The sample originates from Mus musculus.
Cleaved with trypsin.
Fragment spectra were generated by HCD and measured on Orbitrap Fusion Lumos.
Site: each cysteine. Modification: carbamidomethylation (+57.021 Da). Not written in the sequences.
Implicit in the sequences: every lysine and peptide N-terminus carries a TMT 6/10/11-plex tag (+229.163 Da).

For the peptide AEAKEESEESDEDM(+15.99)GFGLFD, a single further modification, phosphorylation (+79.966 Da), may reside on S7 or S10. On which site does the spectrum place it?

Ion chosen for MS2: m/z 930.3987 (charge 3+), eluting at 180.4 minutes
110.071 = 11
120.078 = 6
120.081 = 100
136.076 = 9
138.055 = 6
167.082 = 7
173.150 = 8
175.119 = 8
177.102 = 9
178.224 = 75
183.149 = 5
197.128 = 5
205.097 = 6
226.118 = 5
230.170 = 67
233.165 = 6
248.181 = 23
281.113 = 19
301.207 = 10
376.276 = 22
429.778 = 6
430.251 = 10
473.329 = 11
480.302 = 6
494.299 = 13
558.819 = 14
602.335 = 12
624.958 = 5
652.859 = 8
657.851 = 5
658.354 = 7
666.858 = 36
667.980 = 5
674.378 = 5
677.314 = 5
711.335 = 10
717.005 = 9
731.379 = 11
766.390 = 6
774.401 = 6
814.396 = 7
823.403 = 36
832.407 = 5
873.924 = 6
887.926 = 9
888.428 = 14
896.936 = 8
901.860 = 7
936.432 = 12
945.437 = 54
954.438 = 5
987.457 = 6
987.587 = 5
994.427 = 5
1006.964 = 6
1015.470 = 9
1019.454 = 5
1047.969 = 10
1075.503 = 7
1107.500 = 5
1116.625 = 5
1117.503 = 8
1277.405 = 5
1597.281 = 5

The modification is located at S10, i.e. AEAKEESEES(+79.97)DEDM(+15.99)GFGLFD. Placement on S10 fits b7++ at 602.335, b8++ at 666.858 and b9++ at 731.379; placement on S7 does not.

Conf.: confident
Fragment matches: 120.081 is immonium F; 177.102 is int. GF-CO; 205.097 is int. GF; 230.170 is whole tag; 281.113 is y2; 301.207 is b1; 429.778 is b4++; 430.251 is b2; 494.299 is b5++; 558.819 is b6++; 602.335 is b7++; 657.851 is b8-H2O++; 658.354 is b8-H2O++ isotope; 666.858 is b8++; 731.379 is b9++; 823.403 is b11-H3PO4++; 887.926 is b12-H3PO4++; 888.428 is b12-H3PO4++ isotope; 945.437 is b13-H3PO4++; 987.587 is b5; 994.427 is b13++; 1116.625 is b6